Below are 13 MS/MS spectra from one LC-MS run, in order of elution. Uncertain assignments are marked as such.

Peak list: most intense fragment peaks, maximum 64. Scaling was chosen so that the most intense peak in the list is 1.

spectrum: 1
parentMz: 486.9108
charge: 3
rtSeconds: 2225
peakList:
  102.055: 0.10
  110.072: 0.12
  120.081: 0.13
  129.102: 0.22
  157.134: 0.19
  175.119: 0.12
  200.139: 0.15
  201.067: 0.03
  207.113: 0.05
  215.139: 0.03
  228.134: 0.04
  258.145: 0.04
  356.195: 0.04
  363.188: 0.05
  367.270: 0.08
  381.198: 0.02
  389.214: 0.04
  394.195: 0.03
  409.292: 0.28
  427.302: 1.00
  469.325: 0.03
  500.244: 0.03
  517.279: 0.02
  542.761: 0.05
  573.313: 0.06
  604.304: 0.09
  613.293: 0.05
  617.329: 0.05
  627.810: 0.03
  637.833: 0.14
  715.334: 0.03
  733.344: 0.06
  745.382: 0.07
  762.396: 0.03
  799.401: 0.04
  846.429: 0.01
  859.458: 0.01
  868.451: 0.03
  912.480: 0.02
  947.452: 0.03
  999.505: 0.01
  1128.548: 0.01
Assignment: NLQQELESQNQK (confident, 99%)
Fragment annotation: 389.214 y3 +NQK; 604.304 y5 +SQ; 733.344 y6 +E; 846.429 y7 +L; 228.134 b2 +NL; 356.195 b3 +Q; 613.293 b5 +QE; 129.102 y1-H2O; 258.145 y2-NH3; 500.244 y4-NH3; 715.334 y6-H2O; 200.139 a2; 102.055 immonium E

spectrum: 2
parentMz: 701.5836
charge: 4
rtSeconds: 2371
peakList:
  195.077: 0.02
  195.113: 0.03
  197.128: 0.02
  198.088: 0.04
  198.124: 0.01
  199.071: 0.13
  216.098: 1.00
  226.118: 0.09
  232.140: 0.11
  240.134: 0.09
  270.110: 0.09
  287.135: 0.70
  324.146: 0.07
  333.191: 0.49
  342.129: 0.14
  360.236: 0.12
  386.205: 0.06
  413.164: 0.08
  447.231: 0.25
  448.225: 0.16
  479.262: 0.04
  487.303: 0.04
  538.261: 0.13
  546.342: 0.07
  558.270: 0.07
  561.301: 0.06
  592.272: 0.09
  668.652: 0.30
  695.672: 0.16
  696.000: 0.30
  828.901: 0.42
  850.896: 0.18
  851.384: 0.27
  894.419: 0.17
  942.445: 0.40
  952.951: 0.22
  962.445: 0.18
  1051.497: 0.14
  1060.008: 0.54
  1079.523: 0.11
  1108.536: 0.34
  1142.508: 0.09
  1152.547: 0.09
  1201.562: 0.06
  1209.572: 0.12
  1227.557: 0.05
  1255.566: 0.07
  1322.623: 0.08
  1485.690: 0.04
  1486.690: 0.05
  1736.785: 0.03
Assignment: SQAVDSPPVSVNHYSANSHQHIDWK (fairly confident, 90%)
Fragment annotation: 333.191 y2 +WK; 448.225 y3 +D; 561.301 y4 +I; 1322.623 y11; 1485.690 y12 +Y; 1736.785 y14 +NH; 1060.008 y18²⁺; 1108.536 y19²⁺ +P; 1209.572 y21²⁺ +DS; 216.098 b2 +SQ; 287.135 b3 +A; 386.205 b4 +V; 952.951 y16-H2O²⁺; 1051.497 y18-NH3²⁺; 198.088 b2-H2O; 199.071 b2-NH3; 270.110 b3-NH3; 1227.557 b23-NH3²⁺; 195.113 internal PP; 197.128 internal PV; 1486.690 y12 iso1

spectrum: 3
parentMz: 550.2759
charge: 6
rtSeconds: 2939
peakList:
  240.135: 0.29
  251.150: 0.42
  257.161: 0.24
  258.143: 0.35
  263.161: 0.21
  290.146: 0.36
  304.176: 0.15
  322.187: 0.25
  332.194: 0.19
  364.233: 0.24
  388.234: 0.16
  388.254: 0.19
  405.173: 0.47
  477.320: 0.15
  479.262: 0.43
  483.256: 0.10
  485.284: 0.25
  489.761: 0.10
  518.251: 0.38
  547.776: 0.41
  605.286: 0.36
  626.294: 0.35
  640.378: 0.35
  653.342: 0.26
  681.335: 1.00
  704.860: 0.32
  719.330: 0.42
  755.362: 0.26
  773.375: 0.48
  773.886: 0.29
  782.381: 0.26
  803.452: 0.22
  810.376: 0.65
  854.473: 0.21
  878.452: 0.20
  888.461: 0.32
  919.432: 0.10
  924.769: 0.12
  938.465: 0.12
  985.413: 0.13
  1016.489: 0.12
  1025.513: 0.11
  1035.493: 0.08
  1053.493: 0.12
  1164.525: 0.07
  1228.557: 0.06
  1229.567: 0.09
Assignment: FRTFEEKDIELHLESSSHQETLDHIQK (fairly confident, 90%)
Fragment annotation: 388.254 y3 +IQK; 263.161 y4²⁺ +H; 854.473 y7 +TLD; 755.362 y13²⁺; 304.176 b2 +FR; 681.335 b5 +TFE; 810.376 b6 +E; 938.465 b7 +K; 1053.493 b8 +D; 704.860 b11²⁺ +IEL; 773.375 b12²⁺ +H; 924.769 b23³⁺; 257.161 y2-H2O; 258.143 y2-NH3; 483.256 y8-H2O²⁺; 547.776 y9-NH3²⁺; 1035.493 b8-H2O; 518.251 b8-H2O²⁺; 1016.489 b17-NH3²⁺; 653.342 a5; 782.381 a6; 251.150 internal LH; 364.233 internal LHL; 479.262 internal LDHI

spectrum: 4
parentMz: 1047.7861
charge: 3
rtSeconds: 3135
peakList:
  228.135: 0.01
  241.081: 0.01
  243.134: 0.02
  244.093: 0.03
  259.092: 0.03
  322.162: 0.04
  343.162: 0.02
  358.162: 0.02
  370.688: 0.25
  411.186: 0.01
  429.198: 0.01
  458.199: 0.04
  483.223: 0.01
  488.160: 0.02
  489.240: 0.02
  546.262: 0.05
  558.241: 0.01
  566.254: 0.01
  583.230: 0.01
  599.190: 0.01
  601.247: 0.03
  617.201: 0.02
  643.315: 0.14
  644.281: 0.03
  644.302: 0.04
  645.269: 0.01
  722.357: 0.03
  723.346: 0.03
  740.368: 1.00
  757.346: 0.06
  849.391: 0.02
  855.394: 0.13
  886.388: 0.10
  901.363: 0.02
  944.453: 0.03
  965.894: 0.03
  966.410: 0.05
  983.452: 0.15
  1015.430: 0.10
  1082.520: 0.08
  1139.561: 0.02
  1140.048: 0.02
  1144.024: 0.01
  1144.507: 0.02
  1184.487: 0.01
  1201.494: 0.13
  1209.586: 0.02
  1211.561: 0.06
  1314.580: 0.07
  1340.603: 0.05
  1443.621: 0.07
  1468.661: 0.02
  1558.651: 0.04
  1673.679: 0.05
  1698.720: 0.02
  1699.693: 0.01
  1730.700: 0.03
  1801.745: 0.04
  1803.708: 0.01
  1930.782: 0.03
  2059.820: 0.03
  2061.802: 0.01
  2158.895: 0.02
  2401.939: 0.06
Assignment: GREDGELEEGELEDDGAEEVQDPPGGQER (confident, 99%)
Fragment annotation: 489.240 y4; 546.262 y5 +G; 643.315 y6 +P; 322.162 y6²⁺; 740.368 y7 +P; 370.688 y7²⁺; 855.394 y8 +D; 983.452 y9 +Q; 1082.520 y10 +V; 1211.561 y11 +E; 1340.603 y12 +E; 1468.661 y14 +GA; 1698.720 y16 +DD; 458.199 b4; 757.346 b7 +GEL; 886.388 b8 +E; 1015.430 b9 +E; 1201.494 b11 +GE; 601.247 b11²⁺; 1314.580 b12 +L; 1443.621 b13 +E; 1558.651 b14 +D; 1673.679 b15 +D; 1730.700 b16 +G; 1801.745 b17 +A; 901.363 b17²⁺; 1930.782 b18 +E; 965.894 b18²⁺; 2059.820 b19 +E; 2158.895 b20 +V; 722.357 y7-H2O; 723.346 y7-NH3; 483.223 y9-H2O²⁺; 228.135 internal VQ; 241.081 internal EE-H2O; 243.134 internal EL; 244.093 internal QD; 259.092 internal EE; 343.162 internal VQD; 358.162 internal LED; 429.198 internal GELE; 566.254 internal PPGGQE

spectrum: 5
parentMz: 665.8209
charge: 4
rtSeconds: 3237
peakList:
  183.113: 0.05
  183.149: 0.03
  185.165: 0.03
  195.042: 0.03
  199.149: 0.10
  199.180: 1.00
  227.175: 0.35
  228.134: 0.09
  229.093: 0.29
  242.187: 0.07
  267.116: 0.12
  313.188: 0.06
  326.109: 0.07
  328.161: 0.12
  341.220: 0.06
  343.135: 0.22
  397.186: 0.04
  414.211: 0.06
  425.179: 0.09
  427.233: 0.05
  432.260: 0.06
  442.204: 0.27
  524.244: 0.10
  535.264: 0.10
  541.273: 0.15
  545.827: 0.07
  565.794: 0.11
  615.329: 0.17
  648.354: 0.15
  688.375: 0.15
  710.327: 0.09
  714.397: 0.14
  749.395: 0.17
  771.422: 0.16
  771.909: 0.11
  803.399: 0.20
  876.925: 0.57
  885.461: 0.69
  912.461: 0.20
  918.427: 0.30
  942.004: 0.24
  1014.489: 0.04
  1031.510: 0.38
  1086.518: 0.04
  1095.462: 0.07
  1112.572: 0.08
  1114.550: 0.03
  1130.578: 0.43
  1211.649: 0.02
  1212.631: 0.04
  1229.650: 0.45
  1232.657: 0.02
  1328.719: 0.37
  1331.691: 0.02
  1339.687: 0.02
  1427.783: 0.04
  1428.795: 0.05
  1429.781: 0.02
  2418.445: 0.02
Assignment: MYSHPLHNDPNLETVYTLCERK (fairly confident, 90%)
Fragment annotation: 432.260 y3 +ERK; 535.264 y4 +C; 648.354 y5 +L; 749.395 y6 +T; 912.461 y7 +Y; 1112.572 y9 +TV; 1095.462 b9; 710.327 b12²⁺ +PNL; 1014.489 y17-NH3²⁺; 267.116 a2

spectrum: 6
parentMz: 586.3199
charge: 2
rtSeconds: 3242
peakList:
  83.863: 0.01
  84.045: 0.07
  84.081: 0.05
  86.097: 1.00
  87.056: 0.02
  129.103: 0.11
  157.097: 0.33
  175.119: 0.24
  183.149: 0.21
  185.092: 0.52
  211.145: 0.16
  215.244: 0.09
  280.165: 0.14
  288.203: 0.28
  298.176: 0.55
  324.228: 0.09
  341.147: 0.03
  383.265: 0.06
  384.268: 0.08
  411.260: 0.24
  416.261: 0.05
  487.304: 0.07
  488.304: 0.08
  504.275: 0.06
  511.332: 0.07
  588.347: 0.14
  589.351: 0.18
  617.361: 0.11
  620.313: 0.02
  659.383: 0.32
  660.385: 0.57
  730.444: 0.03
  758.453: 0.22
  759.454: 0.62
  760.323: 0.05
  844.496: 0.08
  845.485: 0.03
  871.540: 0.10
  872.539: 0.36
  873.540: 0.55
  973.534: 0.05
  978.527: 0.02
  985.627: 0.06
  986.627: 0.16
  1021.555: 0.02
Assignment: TPENLITDIR (confident, 99%)
Fragment annotation: 175.119 y1 +R; 288.203 y2 +I; 504.275 y4 +TD; 617.361 y5 +I; 730.444 y6 +L; 844.496 y7 +N; 973.534 y8 +E; 341.147 internal PEN; 84.045 immonium E-H2O; 86.097 immonium L/I; 87.056 immonium N
Probable co-eluting peptide: SPILVATAVAAR, 2+, precursor 584.86. Ions: 185.092 b2; 298.176 b3; 411.260 b4; 416.261 y4; 588.347 y6; 659.383 y7; 758.453 y8; 871.540 y9

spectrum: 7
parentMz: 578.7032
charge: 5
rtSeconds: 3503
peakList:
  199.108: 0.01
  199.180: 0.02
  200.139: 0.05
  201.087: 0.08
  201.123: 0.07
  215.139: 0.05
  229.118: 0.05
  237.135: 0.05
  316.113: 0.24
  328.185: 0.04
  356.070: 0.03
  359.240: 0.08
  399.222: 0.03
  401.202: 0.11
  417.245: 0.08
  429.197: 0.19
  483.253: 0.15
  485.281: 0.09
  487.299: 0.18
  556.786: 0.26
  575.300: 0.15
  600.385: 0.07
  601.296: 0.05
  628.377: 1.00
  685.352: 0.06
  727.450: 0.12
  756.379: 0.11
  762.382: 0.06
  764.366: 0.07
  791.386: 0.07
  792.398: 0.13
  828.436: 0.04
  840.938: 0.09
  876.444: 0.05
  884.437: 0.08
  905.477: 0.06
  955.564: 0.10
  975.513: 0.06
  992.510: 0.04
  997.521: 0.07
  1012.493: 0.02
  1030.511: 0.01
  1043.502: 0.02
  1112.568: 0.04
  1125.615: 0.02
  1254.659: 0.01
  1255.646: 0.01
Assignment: HTQIRPTMFPPTDLEKLQAMHLER (fairly confident, 90%)
Fragment annotation: 417.245 y3 +LER; 229.118 y5³⁺ +MH; 756.379 y6 +A; 884.437 y7 +Q; 997.521 y8 +L; 1125.615 y9 +K; 1254.659 y10 +E; 840.938 y14²⁺; 483.253 b8²⁺; 1112.568 b9 +F; 556.786 b9²⁺; 575.300 p-NH3⁵⁺

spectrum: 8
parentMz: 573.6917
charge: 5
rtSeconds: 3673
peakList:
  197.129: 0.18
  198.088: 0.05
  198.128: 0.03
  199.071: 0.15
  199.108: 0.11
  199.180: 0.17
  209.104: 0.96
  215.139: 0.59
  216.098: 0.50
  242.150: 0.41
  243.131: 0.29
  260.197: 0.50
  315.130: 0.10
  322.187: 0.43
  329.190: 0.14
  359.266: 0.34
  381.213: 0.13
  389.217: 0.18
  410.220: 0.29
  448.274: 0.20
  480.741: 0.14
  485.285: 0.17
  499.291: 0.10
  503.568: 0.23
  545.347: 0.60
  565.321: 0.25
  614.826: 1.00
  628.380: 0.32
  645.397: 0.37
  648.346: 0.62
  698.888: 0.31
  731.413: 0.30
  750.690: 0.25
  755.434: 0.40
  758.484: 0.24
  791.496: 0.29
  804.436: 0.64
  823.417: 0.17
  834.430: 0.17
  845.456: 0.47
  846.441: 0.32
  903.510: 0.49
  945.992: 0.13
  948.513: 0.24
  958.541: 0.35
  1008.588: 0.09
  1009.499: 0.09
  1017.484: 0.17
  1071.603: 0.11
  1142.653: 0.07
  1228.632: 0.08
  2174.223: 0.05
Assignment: SQSDGDEKKPGPVMEHALLNDAWVLK (fairly confident, 90%)
Fragment annotation: 260.197 y2 +LK; 359.266 y3 +V; 545.347 y4 +W; 731.413 y6 +DA; 845.456 y7 +N; 958.541 y8 +L; 1071.603 y9 +L; 1142.653 y10 +A; 216.098 b2 +SQ; 198.088 b2-H2O; 199.071 b2-NH3; 322.187 internal HAL

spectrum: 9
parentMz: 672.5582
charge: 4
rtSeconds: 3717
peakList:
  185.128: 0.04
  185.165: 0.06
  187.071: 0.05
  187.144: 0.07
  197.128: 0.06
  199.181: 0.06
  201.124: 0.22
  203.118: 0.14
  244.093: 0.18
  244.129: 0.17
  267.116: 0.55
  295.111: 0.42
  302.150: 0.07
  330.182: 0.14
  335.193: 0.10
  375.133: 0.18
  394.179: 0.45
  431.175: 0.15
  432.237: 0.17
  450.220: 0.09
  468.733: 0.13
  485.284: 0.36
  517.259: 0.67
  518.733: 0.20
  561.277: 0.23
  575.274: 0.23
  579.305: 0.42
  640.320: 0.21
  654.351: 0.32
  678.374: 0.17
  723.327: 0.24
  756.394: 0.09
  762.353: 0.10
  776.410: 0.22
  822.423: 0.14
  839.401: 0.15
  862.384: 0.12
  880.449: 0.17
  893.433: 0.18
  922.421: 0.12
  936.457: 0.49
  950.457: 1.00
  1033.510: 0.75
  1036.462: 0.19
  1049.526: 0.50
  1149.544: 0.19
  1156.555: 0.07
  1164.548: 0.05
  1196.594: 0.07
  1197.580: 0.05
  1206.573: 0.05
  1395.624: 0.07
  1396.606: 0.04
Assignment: VGDWQHAQNIMDQMPPYYAASHK (fairly confident, 90%)
Fragment annotation: 839.401 y7; 936.457 y8 +P; 468.733 y8²⁺; 1033.510 y9 +P; 517.259 y9²⁺; 1164.548 y10 +M; 723.327 b6; 922.421 b8 +AQ; 1036.462 b9 +N; 518.733 b9²⁺; 1149.544 b10 +I; 575.274 b10²⁺; 1395.624 b12 +MD; 244.129 a3; 375.133 internal MDQ

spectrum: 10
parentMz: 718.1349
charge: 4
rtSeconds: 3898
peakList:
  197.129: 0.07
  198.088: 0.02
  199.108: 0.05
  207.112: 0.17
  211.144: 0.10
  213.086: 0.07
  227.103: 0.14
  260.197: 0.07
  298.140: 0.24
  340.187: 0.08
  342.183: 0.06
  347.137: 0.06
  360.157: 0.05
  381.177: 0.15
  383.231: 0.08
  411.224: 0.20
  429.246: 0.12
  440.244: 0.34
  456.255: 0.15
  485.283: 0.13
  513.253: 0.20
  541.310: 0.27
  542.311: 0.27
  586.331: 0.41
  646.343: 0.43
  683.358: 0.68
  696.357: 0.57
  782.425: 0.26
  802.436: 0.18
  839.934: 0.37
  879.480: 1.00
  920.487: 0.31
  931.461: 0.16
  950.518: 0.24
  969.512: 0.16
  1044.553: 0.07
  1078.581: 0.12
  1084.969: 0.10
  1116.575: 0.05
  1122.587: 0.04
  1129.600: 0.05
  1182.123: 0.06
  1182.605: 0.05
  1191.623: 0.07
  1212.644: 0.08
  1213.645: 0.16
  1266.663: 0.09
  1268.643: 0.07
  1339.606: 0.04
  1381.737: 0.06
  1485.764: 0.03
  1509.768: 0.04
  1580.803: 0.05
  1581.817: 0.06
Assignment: IPEAPPGEPLQHPPFAIQAPVGISNHR (confident, 99%)
Fragment annotation: 513.253 y4; 683.358 y6 +GI; 342.183 y6²⁺; 782.425 y7 +V; 879.480 y8 +P; 440.244 y8²⁺; 950.518 y9 +A; 1078.581 y10 +Q; 802.436 y15²⁺; 211.144 b2 +IP; 340.187 b3 +E; 411.224 b4 +A; 1129.600 b11; 839.934 b16²⁺; 1044.553 b20²⁺; 1122.587 b22²⁺ +VG; 1213.645 b24-H2O²⁺; 383.231 a4; 197.129 internal PV; 199.108 internal PE-CO; 227.103 internal PE; 298.140 internal PEA; 381.177 internal PPGE

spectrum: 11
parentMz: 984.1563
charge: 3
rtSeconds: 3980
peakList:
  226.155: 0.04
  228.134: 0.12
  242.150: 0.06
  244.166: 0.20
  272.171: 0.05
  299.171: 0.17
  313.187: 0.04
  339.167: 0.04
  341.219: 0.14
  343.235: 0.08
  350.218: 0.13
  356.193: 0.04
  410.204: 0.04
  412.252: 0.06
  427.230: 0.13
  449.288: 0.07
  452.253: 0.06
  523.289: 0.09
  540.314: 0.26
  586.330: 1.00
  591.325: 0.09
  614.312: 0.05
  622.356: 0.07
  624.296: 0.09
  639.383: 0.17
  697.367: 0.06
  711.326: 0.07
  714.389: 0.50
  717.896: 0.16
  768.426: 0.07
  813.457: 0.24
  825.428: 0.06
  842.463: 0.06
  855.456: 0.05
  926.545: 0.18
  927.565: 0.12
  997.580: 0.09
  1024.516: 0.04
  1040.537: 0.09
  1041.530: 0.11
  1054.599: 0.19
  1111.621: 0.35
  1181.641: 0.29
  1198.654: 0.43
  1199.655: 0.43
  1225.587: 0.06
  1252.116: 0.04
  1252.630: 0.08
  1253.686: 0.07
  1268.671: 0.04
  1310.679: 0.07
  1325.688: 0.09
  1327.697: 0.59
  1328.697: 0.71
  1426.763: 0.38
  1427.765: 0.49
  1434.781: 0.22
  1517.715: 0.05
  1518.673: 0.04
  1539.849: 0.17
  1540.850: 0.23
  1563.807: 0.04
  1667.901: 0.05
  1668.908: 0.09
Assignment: SGPEGTLSPTPNPSTTTGSPLEDSPTVVPK (tentative, 60%)
Fragment annotation: 244.166 y2 +PK; 343.235 y3 +V; 842.463 y8; 1181.641 y11 +PLE; 591.325 y11²⁺; 1268.671 y12 +S; 1325.688 y13 +G; 226.155 y2-H2O; 825.428 y8-NH3; 624.296 b7-H2O; 711.326 b8-H2O

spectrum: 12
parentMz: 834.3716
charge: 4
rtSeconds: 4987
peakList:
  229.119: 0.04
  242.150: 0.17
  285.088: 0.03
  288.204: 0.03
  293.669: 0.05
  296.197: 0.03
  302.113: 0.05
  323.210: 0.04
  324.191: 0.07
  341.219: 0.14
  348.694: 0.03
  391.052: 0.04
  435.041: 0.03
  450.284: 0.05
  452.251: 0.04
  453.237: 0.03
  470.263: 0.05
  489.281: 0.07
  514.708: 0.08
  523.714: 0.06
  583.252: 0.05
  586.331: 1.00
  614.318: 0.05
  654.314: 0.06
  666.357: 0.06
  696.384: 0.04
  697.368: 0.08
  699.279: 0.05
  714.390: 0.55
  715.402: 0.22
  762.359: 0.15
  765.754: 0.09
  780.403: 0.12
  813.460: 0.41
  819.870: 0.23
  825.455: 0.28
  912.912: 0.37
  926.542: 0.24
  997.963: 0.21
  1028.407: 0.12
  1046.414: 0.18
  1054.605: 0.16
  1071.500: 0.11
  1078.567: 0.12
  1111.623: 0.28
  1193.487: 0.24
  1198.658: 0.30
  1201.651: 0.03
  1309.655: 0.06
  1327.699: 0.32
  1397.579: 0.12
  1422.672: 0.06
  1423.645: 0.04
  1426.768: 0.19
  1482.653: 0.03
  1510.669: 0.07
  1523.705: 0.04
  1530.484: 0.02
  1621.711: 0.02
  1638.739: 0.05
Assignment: QERWDEDSFFGLWDTNDDQGLNSEFKR (fairly confident, 90%)
Fragment annotation: 450.284 y3 +FKR; 666.357 y5 +SE; 780.403 y6 +N; 1078.567 y9 +QGL; 1422.672 y12 +NDD; 1523.705 y13 +T; 762.359 y13²⁺; 1638.739 y14 +D; 819.870 y14²⁺; 912.912 y15²⁺ +W; 997.963 y17²⁺ +GL; 1071.500 y18²⁺ +F; 1046.414 b8; 523.714 b8²⁺; 1193.487 b9 +F; 1397.579 b11 +FG; 1510.669 b12 +L; 1621.711 y14-NH3; 1028.407 b8-H2O; 514.708 b8-H2O²⁺

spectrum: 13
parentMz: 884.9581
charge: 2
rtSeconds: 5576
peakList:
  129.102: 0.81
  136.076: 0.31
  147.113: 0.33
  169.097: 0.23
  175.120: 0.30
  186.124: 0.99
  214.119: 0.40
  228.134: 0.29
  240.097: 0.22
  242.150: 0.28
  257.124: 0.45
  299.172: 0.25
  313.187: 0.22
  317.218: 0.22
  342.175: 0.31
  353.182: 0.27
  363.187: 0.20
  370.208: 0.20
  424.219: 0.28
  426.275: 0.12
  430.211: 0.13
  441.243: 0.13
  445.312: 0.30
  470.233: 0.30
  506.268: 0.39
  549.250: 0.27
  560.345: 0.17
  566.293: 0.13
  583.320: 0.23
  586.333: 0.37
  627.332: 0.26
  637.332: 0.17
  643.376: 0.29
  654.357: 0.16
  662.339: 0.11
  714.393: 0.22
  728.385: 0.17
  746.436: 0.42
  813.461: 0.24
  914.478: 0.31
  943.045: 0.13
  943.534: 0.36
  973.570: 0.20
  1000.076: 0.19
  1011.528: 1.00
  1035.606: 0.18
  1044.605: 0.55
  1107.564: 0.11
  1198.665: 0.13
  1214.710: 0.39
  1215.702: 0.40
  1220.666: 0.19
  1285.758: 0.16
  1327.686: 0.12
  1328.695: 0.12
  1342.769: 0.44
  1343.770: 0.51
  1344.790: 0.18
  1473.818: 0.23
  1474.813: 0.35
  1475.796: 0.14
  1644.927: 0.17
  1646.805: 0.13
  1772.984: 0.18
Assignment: [Gln->pyro-Glu]-QDAADAALRVLIGESEK (fairly confident, 90%)
Fragment annotation: 147.113 y1 +K; 363.187 y3 +SE; 549.250 y5 +GE; 662.339 y6 +I; 1214.710 y11; 1285.758 y12 +A; 643.376 y12²⁺; 1220.666 b12; 129.102 y1-H2O; 1215.702 y11 iso1

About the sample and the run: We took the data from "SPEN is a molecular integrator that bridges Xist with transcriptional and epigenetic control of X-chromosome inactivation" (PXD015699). Taxon: Mus musculus. Conditions of this sample: material: nuclear extract; extract: GFP-trap immunoprecipitate. Protease: trypsin. Run on Q Exactive HF-X, fragmented with HCD.